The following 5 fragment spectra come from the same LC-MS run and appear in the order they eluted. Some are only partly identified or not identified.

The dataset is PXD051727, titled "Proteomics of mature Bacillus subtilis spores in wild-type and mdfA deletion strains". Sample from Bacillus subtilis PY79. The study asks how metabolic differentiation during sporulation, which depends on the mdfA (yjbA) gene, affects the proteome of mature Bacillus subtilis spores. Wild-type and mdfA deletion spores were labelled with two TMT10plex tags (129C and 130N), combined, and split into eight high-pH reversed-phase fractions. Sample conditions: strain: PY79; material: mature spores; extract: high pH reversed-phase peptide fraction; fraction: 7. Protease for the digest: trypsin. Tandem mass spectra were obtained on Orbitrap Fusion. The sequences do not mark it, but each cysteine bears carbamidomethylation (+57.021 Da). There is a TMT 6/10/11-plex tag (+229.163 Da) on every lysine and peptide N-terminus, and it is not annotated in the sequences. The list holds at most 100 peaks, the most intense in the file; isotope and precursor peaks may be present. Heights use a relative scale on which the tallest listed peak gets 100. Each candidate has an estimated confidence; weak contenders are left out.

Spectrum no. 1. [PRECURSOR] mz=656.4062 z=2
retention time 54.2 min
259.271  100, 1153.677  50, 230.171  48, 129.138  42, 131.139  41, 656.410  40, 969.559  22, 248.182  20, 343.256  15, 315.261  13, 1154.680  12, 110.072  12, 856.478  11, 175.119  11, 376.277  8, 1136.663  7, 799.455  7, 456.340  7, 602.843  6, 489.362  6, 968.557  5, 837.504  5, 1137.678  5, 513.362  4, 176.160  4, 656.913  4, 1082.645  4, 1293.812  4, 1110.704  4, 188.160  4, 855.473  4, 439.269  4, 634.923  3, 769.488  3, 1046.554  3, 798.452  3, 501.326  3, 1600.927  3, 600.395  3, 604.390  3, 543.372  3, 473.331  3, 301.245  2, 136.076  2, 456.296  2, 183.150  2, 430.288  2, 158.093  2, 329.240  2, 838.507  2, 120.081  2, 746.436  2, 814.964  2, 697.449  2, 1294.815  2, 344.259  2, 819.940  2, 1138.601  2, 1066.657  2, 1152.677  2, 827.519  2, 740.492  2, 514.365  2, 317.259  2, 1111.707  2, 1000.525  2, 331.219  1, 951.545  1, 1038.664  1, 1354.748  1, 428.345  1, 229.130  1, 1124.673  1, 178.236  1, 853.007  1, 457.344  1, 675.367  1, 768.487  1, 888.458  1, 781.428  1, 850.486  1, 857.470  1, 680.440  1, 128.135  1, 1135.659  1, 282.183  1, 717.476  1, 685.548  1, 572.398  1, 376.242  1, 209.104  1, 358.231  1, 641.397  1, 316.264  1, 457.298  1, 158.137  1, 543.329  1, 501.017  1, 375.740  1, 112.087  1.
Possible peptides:
1) ILGPSASPIAR at M+1 (confident)
Assigned peaks:
112.09	Imm-R-17
128.14	tag reporter
129.14	tag reporter
131.14	tag reporter
158.09	y1-17
175.12	y1
229.13	y2-17
230.17	cleaved tag
315.26	a1
316.26	a1 13C
343.26	b1
344.26	b1 13C
428.35	a2
439.27	y4-17
456.30	y4
456.34	b2
457.30	y4 13C
457.34	b2 13C
513.36	b3
514.37	b3 13C
543.33	y5
697.45	b5
740.49	a6
768.49	b6
769.49	b6 13C
781.43	y8-17
798.45	y8
799.46	y8 13C
837.50	b7-18
838.51	b7-18 13C
855.47	y9
856.48	y9 13C
968.56	y10
969.56	y10 13C

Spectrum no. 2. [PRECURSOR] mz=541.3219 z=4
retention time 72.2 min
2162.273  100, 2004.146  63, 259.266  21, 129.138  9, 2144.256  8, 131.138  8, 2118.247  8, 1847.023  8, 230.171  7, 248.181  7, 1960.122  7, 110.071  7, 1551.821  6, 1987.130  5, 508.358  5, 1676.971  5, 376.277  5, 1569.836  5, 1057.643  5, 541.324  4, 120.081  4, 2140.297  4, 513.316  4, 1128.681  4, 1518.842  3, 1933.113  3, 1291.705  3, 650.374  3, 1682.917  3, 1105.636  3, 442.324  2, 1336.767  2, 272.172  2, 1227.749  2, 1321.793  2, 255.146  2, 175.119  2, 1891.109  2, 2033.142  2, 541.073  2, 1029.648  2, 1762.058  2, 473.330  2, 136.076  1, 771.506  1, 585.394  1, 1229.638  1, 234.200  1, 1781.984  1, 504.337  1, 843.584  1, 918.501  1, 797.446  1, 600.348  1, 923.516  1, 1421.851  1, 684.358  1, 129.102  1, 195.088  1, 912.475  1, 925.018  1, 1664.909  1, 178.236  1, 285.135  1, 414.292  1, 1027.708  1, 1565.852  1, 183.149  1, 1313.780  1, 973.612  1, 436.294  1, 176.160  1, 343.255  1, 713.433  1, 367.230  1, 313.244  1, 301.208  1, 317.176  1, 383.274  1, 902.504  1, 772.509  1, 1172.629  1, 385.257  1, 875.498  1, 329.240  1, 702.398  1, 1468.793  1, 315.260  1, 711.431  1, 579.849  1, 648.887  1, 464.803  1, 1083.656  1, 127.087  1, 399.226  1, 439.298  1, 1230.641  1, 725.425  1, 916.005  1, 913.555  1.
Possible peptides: unassigned

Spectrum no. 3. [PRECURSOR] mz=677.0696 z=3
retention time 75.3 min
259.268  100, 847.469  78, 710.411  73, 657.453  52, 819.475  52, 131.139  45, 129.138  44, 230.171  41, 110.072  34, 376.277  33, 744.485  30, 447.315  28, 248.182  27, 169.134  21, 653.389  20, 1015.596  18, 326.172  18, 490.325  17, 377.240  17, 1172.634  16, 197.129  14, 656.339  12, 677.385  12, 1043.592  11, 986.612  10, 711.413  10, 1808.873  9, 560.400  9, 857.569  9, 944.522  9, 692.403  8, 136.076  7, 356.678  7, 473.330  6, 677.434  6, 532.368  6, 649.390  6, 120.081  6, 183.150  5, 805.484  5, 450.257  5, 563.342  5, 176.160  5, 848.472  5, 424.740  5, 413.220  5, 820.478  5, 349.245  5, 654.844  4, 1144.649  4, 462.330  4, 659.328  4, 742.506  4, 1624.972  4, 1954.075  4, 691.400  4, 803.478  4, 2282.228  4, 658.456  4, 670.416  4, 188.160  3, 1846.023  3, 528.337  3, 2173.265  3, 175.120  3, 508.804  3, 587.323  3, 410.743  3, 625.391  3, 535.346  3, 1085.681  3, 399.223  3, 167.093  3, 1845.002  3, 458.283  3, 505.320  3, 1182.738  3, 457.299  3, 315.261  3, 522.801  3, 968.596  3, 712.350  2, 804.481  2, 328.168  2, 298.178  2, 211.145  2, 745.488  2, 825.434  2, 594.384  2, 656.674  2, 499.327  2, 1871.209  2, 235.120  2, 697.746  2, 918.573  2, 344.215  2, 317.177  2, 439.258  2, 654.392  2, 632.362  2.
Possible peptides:
1) FIYGHPVEISPLAK (confident)
Assigned peaks:
110.07	Imm-H
120.08	Imm-F
129.14	tag reporter
131.14	tag reporter
136.08	Imm-Y
169.13	internal PV-28
183.15	internal PL-28
197.13	internal PV
211.15	internal PL
230.17	cleaved tag
235.12	internal HP
298.18	internal ISP
326.17	internal PVE
349.25	a1
376.28	y1
377.24	b1
439.26	internal PVEI
447.32	y2
462.33	a2
490.33	b2
560.40	y3
625.39	a3
653.39	b3
654.39	b3 13C
657.45	y4
658.46	y4 13C
692.40	b4-18
710.41	b4
711.41	b4 13C
744.49	y5
745.49	y5 13C
819.48	a5
820.48	a5 13C
847.47	b5
848.47	b5 13C
857.57	y6
944.52	b6
968.60	y7-18
986.61	y7
1015.60	a7
1043.59	b7
1085.68	y8
1172.63	b8
1182.74	y9

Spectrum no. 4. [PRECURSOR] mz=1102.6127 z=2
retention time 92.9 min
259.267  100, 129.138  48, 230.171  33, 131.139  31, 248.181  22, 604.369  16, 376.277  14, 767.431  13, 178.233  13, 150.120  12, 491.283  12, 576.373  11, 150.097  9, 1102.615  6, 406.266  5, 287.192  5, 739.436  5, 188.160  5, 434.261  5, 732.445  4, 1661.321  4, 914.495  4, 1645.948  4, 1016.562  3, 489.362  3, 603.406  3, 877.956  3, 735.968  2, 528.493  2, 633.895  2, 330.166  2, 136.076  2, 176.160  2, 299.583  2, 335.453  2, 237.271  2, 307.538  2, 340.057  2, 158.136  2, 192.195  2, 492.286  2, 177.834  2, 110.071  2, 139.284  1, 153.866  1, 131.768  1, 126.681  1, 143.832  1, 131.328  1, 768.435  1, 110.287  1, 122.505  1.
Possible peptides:
1) GFGLYFTQQSIENLK at M+1 (confident)
Assigned peaks:
129.14	tag reporter
131.14	tag reporter
136.08	Imm-Y
230.17	cleaved tag
287.19	b1
330.17	internal SIE
376.28	y1
406.27	a2
434.26	b2
489.36	y2
491.28	b3
492.29	b3 13C
576.37	a4
603.41	y3
604.37	b4
732.45	y4
739.44	a5
767.43	b5
768.44	b5 13C
914.50	b6

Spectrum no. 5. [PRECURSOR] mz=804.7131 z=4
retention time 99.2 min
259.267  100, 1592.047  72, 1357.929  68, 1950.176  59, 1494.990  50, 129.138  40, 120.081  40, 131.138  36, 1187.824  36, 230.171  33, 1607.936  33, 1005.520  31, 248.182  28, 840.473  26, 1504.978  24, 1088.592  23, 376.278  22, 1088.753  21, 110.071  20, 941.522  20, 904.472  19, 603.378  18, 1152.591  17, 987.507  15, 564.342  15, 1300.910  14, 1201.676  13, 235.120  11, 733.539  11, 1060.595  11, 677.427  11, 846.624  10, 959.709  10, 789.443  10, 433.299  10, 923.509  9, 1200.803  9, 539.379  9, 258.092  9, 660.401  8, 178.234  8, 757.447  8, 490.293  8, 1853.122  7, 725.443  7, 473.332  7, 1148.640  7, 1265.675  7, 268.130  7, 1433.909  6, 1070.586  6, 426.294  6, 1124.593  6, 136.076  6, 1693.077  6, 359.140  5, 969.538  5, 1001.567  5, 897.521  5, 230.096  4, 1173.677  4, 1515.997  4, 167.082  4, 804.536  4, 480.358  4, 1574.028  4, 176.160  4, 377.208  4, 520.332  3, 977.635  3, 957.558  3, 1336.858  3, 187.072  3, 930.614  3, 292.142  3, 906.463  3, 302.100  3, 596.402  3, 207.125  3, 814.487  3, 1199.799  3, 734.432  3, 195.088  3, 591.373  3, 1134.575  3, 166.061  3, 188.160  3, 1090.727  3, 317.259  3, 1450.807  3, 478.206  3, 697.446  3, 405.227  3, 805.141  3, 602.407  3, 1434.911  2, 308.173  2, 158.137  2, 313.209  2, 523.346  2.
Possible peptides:
1) M[+15.9949]LLGEDTFLPCTPHGIVELLKK at M+1 (confident)
Assigned peaks:
110.07	Imm-H
120.08	Imm-F
129.14	tag reporter
131.14	tag reporter
187.07	internal GE
195.09	internal HG
207.13	internal PH-28
230.10	internal PC-28
230.17	cleaved tag
235.12	internal PH
258.09	internal PC
292.14	internal PHG
302.10	internal GED
308.17	internal HGI
359.14	internal PCT
376.28	y1
377.21	b1
405.23	internal PHGI
426.29	b2-64
480.36	y4^2
490.29	b2
539.38	b3-64
596.40	b4-64
603.38	b3
660.40	b4
725.44	b5-64
733.54	y2
789.44	b5
840.47	b6-64
846.62	y3
904.47	b6
941.52	b7-64
959.71	y4
987.51	b7-18
1005.52	b7
1088.59	b8-64
1088.75	y5
1124.59	a8
1134.58	b8-18
1152.59	b8
1187.82	y6
1201.68	b9-64
1265.68	b9
1300.91	y7
1357.93	y8
1494.99	y9
1574.03	y10-18
1592.05	y10
1607.94	precursor^2
1693.08	y11
1853.12	y12
1950.18	y13